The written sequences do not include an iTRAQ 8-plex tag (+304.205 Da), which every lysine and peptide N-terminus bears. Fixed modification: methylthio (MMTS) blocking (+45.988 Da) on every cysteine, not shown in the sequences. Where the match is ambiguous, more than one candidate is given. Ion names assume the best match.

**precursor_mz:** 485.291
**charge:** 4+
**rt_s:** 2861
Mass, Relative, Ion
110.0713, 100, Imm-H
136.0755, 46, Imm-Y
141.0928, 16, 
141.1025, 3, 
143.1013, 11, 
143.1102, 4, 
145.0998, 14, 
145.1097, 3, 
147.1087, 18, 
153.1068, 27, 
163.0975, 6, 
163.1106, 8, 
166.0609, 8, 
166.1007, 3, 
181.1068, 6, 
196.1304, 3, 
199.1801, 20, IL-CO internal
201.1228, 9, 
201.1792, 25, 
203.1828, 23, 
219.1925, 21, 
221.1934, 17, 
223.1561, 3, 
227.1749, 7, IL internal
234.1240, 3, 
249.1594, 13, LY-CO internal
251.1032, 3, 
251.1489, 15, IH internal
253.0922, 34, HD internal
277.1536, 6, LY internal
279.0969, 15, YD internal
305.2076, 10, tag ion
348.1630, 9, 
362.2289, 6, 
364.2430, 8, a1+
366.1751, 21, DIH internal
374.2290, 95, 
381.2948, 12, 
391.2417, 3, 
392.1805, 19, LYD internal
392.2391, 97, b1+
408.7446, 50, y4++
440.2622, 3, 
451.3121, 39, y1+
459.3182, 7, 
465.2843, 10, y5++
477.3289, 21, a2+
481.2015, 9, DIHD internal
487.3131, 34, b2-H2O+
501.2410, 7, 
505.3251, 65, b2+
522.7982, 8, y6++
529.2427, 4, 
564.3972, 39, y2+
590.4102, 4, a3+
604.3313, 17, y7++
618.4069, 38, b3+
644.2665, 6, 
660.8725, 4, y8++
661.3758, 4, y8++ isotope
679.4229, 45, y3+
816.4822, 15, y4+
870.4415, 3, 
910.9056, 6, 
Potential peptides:
- SILLYDIHDLK, probability 99%
Mods: only the fixed ones; Elemental formula: C76[13C]14H148N20[15N]2O24; Explained intensity: 67%; Backbone bonds with an ion: 10 of 10; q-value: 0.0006; Order taken from the database: none

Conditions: The biological material was derived from Trichinella pseudospiralis. ES proteins digested enzymatically, labelled with iTRAQ (113/117 USA, 114/118 AUS, 115/119 RUS), pooled and fractionated; LC-MS/MS on Q Exactive. The sample: material: excretory-secretory products of muscle larvae; time: muscle larva stage; isolates mixed: USA, Australia, Russia (2 channels each). Proteins were digested with trypsin. Spectra were acquired on Q Exactive.